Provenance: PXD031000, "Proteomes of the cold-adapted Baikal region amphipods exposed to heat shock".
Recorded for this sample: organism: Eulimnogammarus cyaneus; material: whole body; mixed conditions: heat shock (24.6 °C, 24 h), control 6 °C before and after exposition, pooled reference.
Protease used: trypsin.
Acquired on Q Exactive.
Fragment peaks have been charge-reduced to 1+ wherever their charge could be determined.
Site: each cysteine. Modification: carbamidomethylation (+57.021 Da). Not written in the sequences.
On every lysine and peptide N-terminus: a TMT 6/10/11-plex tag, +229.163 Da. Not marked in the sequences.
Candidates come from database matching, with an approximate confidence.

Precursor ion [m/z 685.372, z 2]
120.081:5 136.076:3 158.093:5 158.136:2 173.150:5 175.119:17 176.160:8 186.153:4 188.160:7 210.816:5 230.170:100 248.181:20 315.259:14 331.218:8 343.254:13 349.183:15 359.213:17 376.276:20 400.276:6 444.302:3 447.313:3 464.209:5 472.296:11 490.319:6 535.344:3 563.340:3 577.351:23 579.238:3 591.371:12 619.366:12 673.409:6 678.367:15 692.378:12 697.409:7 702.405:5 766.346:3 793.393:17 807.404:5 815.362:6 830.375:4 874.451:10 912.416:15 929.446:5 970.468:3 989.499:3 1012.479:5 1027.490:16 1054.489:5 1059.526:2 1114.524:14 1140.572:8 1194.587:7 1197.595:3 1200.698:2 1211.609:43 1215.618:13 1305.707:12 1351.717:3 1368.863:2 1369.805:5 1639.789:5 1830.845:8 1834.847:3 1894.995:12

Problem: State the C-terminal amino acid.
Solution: K, that is, lysine.

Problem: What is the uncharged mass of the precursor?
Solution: 1368.729 Da, obtained as 2 × (m/z − 1.00728).

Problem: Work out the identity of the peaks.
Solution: 376.28 y1 +K, 490.32 y2 +N, 577.35 y3 +S, 692.38 y4 +D, 807.40 y5 +D, 970.47 y6 +Y, 1027.49 y7 +G, 343.25 b1 +L, 400.28 b2 +G, 563.34 b3 +Y, 678.37 b4 +D, 793.39 b5 +D, 315.26 a1, 535.34 a3, 136.08 immonium Y, 230.17 intact tag

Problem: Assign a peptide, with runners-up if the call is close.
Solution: LGYDDSNK
Estimated probability: 99%